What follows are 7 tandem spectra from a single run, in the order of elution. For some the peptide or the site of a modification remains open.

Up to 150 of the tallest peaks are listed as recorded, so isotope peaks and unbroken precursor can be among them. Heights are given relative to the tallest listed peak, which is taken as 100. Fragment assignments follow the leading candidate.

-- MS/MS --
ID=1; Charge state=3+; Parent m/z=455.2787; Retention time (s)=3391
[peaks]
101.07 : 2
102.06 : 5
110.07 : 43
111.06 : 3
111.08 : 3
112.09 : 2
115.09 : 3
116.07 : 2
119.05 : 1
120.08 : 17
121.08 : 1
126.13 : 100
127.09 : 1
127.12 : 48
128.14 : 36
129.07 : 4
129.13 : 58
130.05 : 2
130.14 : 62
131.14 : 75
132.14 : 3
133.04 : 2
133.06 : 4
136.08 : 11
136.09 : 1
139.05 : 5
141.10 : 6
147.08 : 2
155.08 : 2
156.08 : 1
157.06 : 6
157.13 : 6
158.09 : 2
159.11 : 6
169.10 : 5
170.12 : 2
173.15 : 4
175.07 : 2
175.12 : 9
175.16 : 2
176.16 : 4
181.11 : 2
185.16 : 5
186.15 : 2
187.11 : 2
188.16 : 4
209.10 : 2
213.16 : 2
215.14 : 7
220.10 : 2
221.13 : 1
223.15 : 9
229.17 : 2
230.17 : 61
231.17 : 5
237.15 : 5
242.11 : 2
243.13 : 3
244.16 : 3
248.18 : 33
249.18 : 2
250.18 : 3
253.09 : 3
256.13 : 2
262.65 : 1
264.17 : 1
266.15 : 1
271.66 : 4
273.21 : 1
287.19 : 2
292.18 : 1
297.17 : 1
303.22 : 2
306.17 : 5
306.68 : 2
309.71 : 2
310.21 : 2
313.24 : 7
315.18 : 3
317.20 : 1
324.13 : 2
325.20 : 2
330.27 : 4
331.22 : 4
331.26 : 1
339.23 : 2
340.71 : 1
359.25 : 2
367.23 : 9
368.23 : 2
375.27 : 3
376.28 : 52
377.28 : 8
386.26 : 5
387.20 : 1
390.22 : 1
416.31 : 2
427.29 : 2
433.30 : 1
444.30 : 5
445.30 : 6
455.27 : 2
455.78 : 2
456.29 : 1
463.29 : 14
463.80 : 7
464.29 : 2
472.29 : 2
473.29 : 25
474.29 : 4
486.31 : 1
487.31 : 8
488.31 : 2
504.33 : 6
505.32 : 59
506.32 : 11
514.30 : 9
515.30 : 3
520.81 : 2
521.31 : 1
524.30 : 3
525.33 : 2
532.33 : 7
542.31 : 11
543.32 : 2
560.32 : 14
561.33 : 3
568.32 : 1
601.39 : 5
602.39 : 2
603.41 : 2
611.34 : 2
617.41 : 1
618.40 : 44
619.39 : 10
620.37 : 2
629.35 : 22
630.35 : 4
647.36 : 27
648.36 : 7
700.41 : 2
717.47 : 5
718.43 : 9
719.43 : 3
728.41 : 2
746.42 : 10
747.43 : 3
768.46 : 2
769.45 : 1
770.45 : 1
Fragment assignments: y1 +K[TMT6plex] = 376.28, y2 +E = 505.32, y3 +L = 618.40, y3^2 = 309.71, y4 +V = 717.47, b2 +DK[TMT6plex] = 473.29, b2^2 = 237.15, b3 +S = 560.32, b4 +S = 647.36, b5 +V = 746.42, y1-17 = 359.25, y2-18 = 487.31, y2-18^2 = 244.16, b3-18 = 542.31, b3-18^2 = 271.66, b4-18 = 629.35, b4-18^2 = 315.18, b5-18 = 728.41, a2 = 445.30, a3 = 532.33, a5 = 718.43, int(SS-28) = 147.08, int(SS-18) = 157.06, int(SV-28) = 159.11, int(SV-18) = 169.10, int(SS) = 175.07, int(VL-28) = 185.16, int(SV) = 187.11, int(VL) = 213.16, int(LE-28) = 215.14, int(LE) = 243.13, imm. E = 102.06, whole tag = 230.17, tag reporter = 126.13, tag reporter = 127.12, tag reporter = 128.14, tag reporter = 129.13, tag reporter = 130.14, tag reporter = 131.14, tag reporter iso1 = 132.14, whole tag iso1 = 231.17, y1 iso1 = 377.28, b2 iso1 = 474.29, y2-18 iso1 = 488.31, y2 iso1 = 506.32, b3-18 iso1 = 543.32, b3 iso1 = 561.33, b4-18 iso1 = 630.35, b4 iso1 = 648.36, a5 iso1 = 719.43, b5 iso1 = 747.43
Top candidate: DK[TMT6plex]SSVLEK[TMT6plex]
Match confidence: secure
Elemental formula: C54[13C]8H108N12[15N]2O19; Intensity explained: 69%; Bonds covered: 6 of 7; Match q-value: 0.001; Measured neutral mass: 1362.814 Da

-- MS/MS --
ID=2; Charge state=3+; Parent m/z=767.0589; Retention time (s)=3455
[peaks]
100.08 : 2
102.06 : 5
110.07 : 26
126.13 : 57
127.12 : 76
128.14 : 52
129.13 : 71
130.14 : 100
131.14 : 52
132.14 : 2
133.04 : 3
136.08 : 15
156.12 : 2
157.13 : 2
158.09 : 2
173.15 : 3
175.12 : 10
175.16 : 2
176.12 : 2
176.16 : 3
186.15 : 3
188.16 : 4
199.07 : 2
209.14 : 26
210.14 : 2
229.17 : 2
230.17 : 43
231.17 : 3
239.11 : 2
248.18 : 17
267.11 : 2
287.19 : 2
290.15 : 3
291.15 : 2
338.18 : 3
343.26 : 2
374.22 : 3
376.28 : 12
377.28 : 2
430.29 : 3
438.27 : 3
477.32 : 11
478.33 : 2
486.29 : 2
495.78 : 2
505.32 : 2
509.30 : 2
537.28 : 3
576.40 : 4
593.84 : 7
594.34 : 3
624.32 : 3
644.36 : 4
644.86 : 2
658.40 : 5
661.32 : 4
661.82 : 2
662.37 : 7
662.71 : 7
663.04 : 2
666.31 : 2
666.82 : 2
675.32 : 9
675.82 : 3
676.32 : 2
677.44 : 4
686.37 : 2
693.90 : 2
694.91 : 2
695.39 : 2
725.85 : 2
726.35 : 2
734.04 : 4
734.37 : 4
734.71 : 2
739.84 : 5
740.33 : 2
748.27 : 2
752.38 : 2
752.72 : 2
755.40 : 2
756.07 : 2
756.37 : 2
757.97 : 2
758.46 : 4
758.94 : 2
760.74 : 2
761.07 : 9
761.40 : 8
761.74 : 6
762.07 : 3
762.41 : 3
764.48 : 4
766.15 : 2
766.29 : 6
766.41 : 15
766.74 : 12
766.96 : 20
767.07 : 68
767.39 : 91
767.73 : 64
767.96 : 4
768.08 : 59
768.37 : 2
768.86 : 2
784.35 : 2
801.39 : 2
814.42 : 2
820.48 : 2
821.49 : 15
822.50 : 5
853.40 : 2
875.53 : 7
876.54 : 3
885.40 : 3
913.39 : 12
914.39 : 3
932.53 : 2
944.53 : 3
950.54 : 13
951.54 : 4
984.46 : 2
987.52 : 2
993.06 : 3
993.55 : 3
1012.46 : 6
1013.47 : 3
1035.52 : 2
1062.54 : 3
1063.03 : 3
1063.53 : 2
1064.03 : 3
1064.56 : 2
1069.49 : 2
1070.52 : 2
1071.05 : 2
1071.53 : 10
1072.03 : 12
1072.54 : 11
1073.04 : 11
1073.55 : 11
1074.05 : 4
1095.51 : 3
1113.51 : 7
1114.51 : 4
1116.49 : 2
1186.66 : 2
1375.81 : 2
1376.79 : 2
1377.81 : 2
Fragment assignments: y1 +K[TMT6plex] = 376.28, y2 +T = 477.32, y3 +V = 576.40, y4 +T = 677.44, y5 +S = 764.48, y8 +HER = 1186.66, y8^2 = 593.84, y9^2 +T = 644.36, y10^2 +V = 693.90, b1 +[TMT6plex]-G = 287.19, b2 +S = 374.22, b3 +Y = 537.28, b4 +S = 624.32, b5 +C[Carbamidomethyl] = 784.35, b6 +E = 913.39, b7 +V = 1012.46, b8 +T = 1113.51, b8-18 = 1095.51, b13-18^2 = 853.40, a3 = 509.30, a6 = 885.40, a7 = 984.46, prec-18^3 = 761.07, int(VTH) = 338.18, imm. E = 102.06, imm. H = 110.07, imm. C(cam) = 133.04, imm. Y = 136.08, whole tag = 230.17, tag reporter = 126.13, tag reporter = 127.12, tag reporter = 128.14, tag reporter = 129.13, tag reporter = 130.14, tag reporter = 131.14, tag reporter iso1 = 132.14, whole tag iso1 = 231.17, y1 iso1 = 377.28, y2 iso1 = 478.33, y8^2 iso1 = 594.34, y9^2 iso1 = 644.86, prec-18^3 iso1 = 761.40, prec-18^3 iso2 = 761.74, prec-18^3 iso3 = 762.07, b6 iso1 = 914.39, b7 iso1 = 1013.47, b8 iso1 = 1114.51
Top candidate: [TMT6plex]-GSYSC[Carbamidomethyl]EVTHERSTVTK[TMT6plex]
Match confidence: favoured
Measured neutral mass: 2298.155 Da

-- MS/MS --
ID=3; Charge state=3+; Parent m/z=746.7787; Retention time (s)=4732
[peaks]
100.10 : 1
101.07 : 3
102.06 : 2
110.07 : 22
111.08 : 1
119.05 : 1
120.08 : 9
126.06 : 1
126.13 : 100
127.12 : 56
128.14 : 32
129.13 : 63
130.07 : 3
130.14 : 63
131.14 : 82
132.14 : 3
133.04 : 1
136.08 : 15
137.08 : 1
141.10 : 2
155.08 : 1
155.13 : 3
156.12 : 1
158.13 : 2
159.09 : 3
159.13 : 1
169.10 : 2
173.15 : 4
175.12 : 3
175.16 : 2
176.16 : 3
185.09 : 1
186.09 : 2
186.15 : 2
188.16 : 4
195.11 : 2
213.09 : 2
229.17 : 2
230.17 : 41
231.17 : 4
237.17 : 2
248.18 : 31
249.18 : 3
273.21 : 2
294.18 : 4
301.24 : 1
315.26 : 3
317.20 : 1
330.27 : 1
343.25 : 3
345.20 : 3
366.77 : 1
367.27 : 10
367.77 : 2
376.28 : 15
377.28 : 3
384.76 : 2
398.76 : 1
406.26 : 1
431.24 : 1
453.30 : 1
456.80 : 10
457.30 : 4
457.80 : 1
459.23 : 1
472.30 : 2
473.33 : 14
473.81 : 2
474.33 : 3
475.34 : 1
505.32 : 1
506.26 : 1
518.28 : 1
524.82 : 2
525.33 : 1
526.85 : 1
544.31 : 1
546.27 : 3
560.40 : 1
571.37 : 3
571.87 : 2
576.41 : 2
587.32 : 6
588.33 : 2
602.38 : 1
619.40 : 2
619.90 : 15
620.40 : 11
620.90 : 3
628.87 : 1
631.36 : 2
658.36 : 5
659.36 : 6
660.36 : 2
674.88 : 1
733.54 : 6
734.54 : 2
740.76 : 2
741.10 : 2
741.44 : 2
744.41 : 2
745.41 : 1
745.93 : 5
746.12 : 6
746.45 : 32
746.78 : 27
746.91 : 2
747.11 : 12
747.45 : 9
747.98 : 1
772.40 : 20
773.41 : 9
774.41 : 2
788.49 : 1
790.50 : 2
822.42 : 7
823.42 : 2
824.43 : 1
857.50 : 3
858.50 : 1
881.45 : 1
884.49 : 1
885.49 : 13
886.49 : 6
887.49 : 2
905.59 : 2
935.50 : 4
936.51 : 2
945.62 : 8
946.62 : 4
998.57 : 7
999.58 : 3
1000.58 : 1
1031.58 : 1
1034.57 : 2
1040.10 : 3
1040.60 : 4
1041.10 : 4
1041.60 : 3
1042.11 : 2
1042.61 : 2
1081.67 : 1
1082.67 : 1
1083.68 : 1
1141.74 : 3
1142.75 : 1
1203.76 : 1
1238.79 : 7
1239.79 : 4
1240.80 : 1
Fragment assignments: y1 +K[TMT6plex] = 376.28, y2 +K[TMT6plex] = 733.54, y2^2 = 367.27, y4 +GD = 905.59, y4^2 = 453.30, y7^2 +ANI = 602.38, b1 +[TMT6plex]-D = 345.20, b3 +NS = 546.27, b4 +I = 659.36, b5 +Y = 822.42, b6 +I = 935.50, b7 +V = 1034.57, a1 = 317.20, a2 = 431.24, a3 = 518.28, a4 = 631.36, prec-17^3 = 740.76, prec^3 = 746.45, imm. Y = 136.08, whole tag = 230.17, tag reporter = 126.13, tag reporter = 127.12, tag reporter = 128.14, tag reporter = 129.13, tag reporter = 130.14, tag reporter = 131.14, tag reporter iso1 = 132.14, imm. Y iso1 = 137.08, whole tag iso1 = 231.17, y2^2 iso1 = 367.77, y1 iso1 = 377.28, b4 iso1 = 660.36, y2 iso1 = 734.54, prec-17^3 iso1 = 741.10, prec-17^3 iso2 = 741.44, prec^3 iso1 = 746.78, prec^3 iso2 = 747.11, b5 iso1 = 823.42, b5 iso2 = 824.43, b6 iso1 = 936.51
Top candidate: [TMT6plex]-DNSIYIVANIGDK[TMT6plex]K[TMT6plex] via the M+1 peak
Match confidence: secure
Elemental formula: C92[13C]12H172N21[15N]3O29; Intensity explained: 61%; Bonds covered: 9 of 13; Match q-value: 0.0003; Measured neutral mass: 2237.314 Da (M+1 peak)

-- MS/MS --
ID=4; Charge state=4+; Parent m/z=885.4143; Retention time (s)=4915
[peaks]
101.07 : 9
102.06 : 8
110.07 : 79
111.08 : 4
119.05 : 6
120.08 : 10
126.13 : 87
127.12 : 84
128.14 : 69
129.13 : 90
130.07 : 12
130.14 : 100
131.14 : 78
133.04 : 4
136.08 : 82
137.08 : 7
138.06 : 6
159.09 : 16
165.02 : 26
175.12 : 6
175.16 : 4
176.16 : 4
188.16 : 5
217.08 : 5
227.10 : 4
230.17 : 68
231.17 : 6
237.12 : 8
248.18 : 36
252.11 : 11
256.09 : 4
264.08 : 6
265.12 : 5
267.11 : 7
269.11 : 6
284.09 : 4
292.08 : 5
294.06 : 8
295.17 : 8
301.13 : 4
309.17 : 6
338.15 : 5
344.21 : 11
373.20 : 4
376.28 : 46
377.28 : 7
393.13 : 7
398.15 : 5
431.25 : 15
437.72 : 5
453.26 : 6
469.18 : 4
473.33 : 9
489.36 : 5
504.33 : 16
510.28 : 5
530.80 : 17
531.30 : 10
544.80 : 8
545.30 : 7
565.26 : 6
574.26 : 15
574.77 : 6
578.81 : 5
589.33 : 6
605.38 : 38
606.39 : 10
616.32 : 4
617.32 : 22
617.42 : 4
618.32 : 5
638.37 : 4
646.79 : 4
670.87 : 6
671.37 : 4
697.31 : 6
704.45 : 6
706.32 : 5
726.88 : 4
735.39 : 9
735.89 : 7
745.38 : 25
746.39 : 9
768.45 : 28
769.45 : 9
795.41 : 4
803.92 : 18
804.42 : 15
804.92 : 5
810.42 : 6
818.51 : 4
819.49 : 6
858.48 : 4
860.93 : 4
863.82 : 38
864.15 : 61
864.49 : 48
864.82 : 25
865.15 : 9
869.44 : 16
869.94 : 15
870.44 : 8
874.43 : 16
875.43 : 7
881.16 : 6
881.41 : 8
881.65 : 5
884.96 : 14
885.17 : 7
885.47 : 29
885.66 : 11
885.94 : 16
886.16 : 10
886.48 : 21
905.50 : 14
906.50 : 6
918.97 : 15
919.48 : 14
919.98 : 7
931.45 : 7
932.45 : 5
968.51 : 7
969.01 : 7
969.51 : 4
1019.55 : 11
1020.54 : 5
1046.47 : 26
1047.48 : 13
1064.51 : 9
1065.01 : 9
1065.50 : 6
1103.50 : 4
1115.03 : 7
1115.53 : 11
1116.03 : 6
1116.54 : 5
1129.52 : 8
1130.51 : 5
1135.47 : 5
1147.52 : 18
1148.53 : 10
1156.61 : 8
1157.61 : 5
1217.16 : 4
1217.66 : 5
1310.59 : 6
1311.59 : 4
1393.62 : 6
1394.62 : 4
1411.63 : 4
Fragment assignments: nothing assigned
Top candidate: unidentified
Measured neutral mass: 3537.628 Da

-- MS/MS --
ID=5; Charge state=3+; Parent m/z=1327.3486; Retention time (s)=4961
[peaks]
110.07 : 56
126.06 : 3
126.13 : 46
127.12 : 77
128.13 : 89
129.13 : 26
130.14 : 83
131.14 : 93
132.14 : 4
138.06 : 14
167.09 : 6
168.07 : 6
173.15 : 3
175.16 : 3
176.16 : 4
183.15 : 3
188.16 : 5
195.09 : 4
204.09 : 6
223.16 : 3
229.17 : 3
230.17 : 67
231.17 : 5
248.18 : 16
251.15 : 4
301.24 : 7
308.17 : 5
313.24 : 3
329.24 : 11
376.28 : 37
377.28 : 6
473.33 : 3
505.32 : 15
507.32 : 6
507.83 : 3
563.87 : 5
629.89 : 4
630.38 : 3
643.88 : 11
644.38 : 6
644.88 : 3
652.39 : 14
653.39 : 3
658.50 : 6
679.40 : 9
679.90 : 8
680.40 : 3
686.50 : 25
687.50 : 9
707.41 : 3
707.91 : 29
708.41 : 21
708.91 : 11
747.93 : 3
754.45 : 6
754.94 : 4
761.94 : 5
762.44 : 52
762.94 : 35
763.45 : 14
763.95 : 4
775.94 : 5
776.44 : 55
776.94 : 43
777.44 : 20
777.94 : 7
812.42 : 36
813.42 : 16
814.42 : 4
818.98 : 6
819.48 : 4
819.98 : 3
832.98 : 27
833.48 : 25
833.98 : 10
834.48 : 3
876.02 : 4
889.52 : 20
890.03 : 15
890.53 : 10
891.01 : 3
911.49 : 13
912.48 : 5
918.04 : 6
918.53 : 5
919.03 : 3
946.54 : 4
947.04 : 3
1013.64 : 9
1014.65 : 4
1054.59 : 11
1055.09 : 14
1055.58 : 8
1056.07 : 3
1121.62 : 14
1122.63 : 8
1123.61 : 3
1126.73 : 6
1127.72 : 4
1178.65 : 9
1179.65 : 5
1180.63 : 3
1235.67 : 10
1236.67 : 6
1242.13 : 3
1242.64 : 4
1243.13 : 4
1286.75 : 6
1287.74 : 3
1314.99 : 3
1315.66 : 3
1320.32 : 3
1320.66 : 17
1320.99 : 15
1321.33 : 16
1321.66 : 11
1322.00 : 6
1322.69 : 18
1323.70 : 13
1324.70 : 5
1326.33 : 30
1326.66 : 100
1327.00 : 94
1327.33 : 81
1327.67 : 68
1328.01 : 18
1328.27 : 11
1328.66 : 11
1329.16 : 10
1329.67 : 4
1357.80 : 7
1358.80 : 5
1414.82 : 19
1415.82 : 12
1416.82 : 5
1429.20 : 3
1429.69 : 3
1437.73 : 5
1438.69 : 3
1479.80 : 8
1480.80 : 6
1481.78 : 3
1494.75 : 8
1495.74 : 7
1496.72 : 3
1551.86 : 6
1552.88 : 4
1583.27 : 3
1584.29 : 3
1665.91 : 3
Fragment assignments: y1 +K[TMT6plex] = 376.28, y2 +E = 505.32, y3 +F = 652.39, y4 +C[Carbamidomethyl] = 812.42, y5 +V = 911.49, y7 +PL = 1121.62, y8 +G = 1178.65, y9 +G = 1235.67, y10 +S = 1322.69, y11 +D = 1437.73, y12 +G = 1494.75, b1 +[TMT6plex]-V = 329.24, b2 +K[TMT6plex] = 686.50, b5 +PTE = 1013.64, b5^2 = 507.32, b6 +L = 1126.73, b6^2 = 563.87, b7 +C[Carbamidomethyl] = 1286.75, b7^2 = 643.88, b8 +A = 1357.80, b8^2 = 679.40, b9 +G = 1414.82, b9^2 = 707.91, b10 +H = 1551.86, b10^2 = 776.44, b11^2 +L = 832.98, b12^2 +I = 889.52, b13^2 +G = 918.04, b16^2 +GTD = 1054.59, a1 = 301.24, a2 = 658.50, prec-17^3 = 1320.66, int(GH-28) = 167.09, int(GH) = 195.09, int(HL-28) = 223.16, int(HL) = 251.15, int(GHL) = 308.17, imm. H = 110.07, whole tag = 230.17, tag reporter = 126.13, tag reporter = 127.12, tag reporter = 128.13, tag reporter = 129.13, tag reporter = 130.14, tag reporter = 131.14, tag reporter iso1 = 132.14, whole tag iso1 = 231.17, y1 iso1 = 377.28, b5^2 iso1 = 507.83, b7^2 iso1 = 644.38, b7^2 iso2 = 644.88, y3 iso1 = 653.39, b8^2 iso1 = 679.90, b8^2 iso2 = 680.40, b2 iso1 = 687.50, b9^2 iso1 = 708.41, b9^2 iso2 = 708.91, b10^2 iso1 = 776.94, b10^2 iso2 = 777.44, b10^2 iso3 = 777.94, y4 iso1 = 813.42, y4 iso2 = 814.42, b11^2 iso1 = 833.48, b11^2 iso2 = 833.98, b11^2 iso3 = 834.48, b12^2 iso1 = 890.03, b12^2 iso2 = 890.53, y5 iso1 = 912.48, b13^2 iso1 = 918.53, b13^2 iso2 = 919.03, b5 iso1 = 1014.65, b16^2 iso1 = 1055.09, b16^2 iso2 = 1055.58, y7 iso1 = 1122.63, y8 iso1 = 1179.65, y9 iso1 = 1236.67, prec-17^3 iso1 = 1320.99, prec-17^3 iso2 = 1321.33, prec-17^3 iso3 = 1321.66, y10 iso1 = 1323.70, y10 iso2 = 1324.70, b8 iso1 = 1358.80, b9 iso1 = 1415.82, b9 iso2 = 1416.82, y12 iso1 = 1495.74
Top candidate: [TMT6plex]-VK[TMT6plex]PTELC[Carbamidomethyl]AGHLIGGTDSC[Carbamidomethyl]QGDSGGPLVC[Carbamidomethyl]FEK[TMT6plex] via the M+3 peak
Match confidence: secure
Elemental formula: C162[13C]12H281N42[15N]3O54S3; Intensity explained: 65%; Bonds covered: 23 of 30; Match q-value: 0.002; Measured neutral mass: 3979.024 Da (M+3 peak)

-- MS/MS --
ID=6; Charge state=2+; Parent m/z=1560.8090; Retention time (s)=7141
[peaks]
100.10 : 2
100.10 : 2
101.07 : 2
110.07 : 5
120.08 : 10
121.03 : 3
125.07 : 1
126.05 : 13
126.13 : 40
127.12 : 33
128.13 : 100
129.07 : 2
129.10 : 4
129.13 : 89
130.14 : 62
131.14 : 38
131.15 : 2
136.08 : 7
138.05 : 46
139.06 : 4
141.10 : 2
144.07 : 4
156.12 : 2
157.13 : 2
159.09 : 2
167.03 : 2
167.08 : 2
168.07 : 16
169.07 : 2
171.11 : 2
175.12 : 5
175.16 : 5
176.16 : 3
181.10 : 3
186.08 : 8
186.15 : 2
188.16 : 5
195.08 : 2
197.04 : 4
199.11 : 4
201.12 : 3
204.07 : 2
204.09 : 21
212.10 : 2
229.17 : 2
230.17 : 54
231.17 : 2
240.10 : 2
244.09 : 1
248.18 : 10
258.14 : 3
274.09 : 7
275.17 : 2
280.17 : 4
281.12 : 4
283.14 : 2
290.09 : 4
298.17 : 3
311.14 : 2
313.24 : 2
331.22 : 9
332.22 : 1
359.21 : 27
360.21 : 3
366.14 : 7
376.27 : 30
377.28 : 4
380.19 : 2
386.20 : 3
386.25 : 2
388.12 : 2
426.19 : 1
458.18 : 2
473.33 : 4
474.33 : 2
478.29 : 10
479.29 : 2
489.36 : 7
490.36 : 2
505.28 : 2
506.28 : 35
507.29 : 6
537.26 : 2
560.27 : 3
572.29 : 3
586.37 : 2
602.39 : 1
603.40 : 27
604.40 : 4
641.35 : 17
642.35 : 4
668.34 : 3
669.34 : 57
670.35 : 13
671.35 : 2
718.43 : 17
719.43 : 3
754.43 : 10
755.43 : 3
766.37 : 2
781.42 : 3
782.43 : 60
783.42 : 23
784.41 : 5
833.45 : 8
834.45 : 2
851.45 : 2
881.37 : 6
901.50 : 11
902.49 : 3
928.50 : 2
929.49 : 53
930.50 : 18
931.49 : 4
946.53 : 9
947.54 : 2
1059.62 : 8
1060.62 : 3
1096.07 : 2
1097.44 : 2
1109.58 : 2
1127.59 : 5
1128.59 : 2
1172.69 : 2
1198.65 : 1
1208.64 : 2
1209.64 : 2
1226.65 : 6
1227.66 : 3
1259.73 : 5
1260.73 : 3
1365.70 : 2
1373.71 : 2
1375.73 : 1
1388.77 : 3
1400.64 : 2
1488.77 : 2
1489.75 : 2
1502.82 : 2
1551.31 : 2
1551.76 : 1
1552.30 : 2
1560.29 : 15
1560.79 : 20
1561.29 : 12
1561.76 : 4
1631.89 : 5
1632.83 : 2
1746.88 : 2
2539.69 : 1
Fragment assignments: y1 +K[TMT6plex] = 376.27, y2 +I = 489.36, y3 +N = 603.40, y4 +D = 718.43, y5 +D = 833.45, y6 +L = 946.53, y7 +L = 1059.62, y8 +L = 1172.69, y9 +S = 1259.73, y10 +E = 1388.77, y11 +N = 1502.82, y13 +DE = 1746.88, y17^2 = 1096.07, b1 +[TMT6plex]-E = 359.21, b2 +F = 506.28, b3 +Y = 669.34, b4 +L = 782.43, b5 +F = 929.49, b7 +PT = 1127.59, b8 +V = 1226.65, b9 +F = 1373.71, b10 +D = 1488.77, y3-17 = 586.37, b7-18 = 1109.58, b8-18 = 1208.64, a1 = 331.22, a2 = 478.29, a3 = 641.35, a4 = 754.43, a5 = 901.50, prec-18^2 = 1551.31, int(PT-28) = 171.11, int(PT-18) = 181.10, int(PT) = 199.11, int(TV) = 201.12, int(EN) = 244.09, int(PTV-18) = 280.17, int(FY-28) = 283.14, int(PTV) = 298.17, int(FY) = 311.14, int(LDDN) = 458.18, int(PTVFD) = 560.27, imm. F = 120.08, imm. Y = 136.08, whole tag = 230.17, tag reporter = 126.13, tag reporter = 127.12, tag reporter = 128.13, tag reporter = 129.13, tag reporter = 130.14, tag reporter = 131.14, tag reporter = 131.15, whole tag iso1 = 231.17, a1 iso1 = 332.22, b1 iso1 = 360.21, y1 iso1 = 377.28, a2 iso1 = 479.29, y2 iso1 = 490.36, b2 iso1 = 507.29, y3 iso1 = 604.40, a3 iso1 = 642.35, b3 iso1 = 670.35, b3 iso2 = 671.35, y4 iso1 = 719.43, a4 iso1 = 755.43, b4 iso1 = 783.42, y5 iso1 = 834.45, b5 iso1 = 930.50, y6 iso1 = 947.54, y7 iso1 = 1060.62, b7 iso1 = 1128.59, b8-18 iso1 = 1209.64, b8 iso1 = 1227.66, y9 iso1 = 1260.73
Top candidate: [TMT6plex]-EFYLFPTVFDENESLLLDDNIK[TMT6plex] via the M+1 peak
Match confidence: secure
Elemental formula: C140[13C]8H221N27[15N]2O44; Intensity explained: 75%; Bonds covered: 20 of 21; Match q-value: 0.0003; Measured neutral mass: 3119.603 Da (M+1 peak)

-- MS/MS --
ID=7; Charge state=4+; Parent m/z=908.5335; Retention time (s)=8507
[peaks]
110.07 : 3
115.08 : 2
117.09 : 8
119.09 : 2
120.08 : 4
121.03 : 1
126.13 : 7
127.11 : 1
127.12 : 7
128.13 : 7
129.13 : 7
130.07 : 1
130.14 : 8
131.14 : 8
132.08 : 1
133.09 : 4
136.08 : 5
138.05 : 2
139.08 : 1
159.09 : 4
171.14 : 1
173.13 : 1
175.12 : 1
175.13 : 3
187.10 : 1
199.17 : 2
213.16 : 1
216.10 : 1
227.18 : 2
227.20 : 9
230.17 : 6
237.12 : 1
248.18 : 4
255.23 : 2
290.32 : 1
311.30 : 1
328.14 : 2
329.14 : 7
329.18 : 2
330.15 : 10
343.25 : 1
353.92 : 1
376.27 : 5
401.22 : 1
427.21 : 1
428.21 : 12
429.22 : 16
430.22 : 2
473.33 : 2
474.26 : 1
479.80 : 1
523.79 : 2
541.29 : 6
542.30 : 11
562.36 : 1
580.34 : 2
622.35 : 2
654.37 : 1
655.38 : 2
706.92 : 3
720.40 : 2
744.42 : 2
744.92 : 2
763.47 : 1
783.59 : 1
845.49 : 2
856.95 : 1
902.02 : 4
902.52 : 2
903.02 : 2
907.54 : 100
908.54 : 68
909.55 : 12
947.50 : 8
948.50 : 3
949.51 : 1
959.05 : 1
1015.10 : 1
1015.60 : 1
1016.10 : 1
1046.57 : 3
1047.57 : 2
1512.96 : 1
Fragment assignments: y1 +K[TMT6plex] = 376.27, y7^2 = 706.92, y8^2 +I = 763.47, y10^2 +NY = 902.02, y12^2 +LL = 1015.10, b1 +[TMT6plex]-L = 343.25, b6 = 947.50, b7 +V = 1046.57, y4-17 = 744.42, imm. F = 120.08, imm. Y = 136.08, imm. W = 159.09, whole tag = 230.17, tag reporter = 126.13, tag reporter = 127.12, tag reporter = 128.13, tag reporter = 129.13, tag reporter = 130.14, tag reporter = 131.14, y10^2 iso1 = 902.52, y10^2 iso2 = 903.02, y12^2 iso1 = 1015.60, y12^2 iso2 = 1016.10, b7 iso1 = 1047.57
Top candidate: [TMT6plex]-LFNDLDVLTNLILLNYIFFK[TMT6plex]AQWK[TMT6plex] via the M+2 peak
Match confidence: favoured
Also possible: [TMT6plex]-LFNDLDVLTN[Deamidated]LILLNYIFFK[TMT6plex]AQWK[TMT6plex] via the M+1 peak (outside chance)
Deamidation and a 13C precursor both add about 1 Da.
Measured neutral mass: 3630.105 Da (M+2 peak)

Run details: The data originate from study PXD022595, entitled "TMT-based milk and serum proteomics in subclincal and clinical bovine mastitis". The analysed material came from Bos taurus. Sample conditions: material: serum. Peptides were generated by digestion with trypsin. For these measurements the instrument was Q Exactive.